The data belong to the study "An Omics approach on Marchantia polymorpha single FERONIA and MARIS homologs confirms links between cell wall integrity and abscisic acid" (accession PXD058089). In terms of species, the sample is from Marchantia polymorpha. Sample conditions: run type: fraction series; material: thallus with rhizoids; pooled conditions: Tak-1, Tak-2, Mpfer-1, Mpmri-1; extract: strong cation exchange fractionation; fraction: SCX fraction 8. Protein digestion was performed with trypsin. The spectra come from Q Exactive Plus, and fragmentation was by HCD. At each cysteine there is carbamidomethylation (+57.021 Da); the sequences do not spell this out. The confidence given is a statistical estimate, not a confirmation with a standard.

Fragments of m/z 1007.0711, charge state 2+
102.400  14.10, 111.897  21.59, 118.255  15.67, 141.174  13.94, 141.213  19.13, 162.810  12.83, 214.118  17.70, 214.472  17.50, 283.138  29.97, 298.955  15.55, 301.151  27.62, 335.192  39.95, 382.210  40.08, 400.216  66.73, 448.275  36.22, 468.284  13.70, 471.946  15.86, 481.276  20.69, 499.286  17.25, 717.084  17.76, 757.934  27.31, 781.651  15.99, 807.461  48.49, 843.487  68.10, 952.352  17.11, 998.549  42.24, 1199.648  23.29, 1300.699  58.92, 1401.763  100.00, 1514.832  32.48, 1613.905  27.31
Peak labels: 335.19 is y3; 448.28 is y4; 843.49 is y8; 1300.70 is y12; 1401.76 is y13; 1514.83 is y14; 757.93 is y14++; 1613.91 is y15; 807.46 is y15++; 214.12 is b2; 301.15 is b3; 400.22 is b4; 499.29 is b5; 283.14 is b3-H2O; 382.21 is b4-H2O; 481.28 is b5-H2O; 998.55 is p-NH3++
Hits:
#1 VNSVVITTNNKPQGILTSK [99%]
PTMs: none
Calculated mass: 2012.1266 Da
Precursor mass error: +0.5 ppm
Backbone bonds with an ion: 9 of 18
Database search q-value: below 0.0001